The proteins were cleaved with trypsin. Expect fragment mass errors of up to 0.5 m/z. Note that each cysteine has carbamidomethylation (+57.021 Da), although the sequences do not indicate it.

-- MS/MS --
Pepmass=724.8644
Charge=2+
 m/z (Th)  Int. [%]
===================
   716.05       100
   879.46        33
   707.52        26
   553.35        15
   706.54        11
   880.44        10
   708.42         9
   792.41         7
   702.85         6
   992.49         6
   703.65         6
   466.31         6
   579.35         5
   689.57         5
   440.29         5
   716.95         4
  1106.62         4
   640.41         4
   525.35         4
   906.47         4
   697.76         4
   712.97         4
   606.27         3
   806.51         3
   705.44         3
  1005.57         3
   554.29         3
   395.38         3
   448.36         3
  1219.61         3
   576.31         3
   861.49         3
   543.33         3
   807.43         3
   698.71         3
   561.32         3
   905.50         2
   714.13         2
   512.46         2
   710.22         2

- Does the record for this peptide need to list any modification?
  Modifications to report: none.

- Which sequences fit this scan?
  - QTLNISSEEQTAK (prob. 99%)

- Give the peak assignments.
  553.35 -> b5-NH3+, 554.29 -> b5-NH3+ iso1, 576.31 -> y5+, 640.41 -> b6-NH3+, 705.44 -> y6+, 716.05 -> p-H2O++, 792.41 -> y7+, 861.49 -> y8-H2O+, 879.46 -> y8+, 880.44 -> y8+ iso1, 992.49 -> y9+, 1106.62 -> y10+, 1219.61 -> y11+

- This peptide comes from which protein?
  F-actin-capping protein subunit alpha (CGI_10007483, K1PLV6), residues 217 to 229.

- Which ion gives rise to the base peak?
  m/z 716.05 is assigned as p-H2O++, that is, the whole peptide after loss of water.

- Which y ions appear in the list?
  y5, y6, y7, y8, y9, y10 and y11.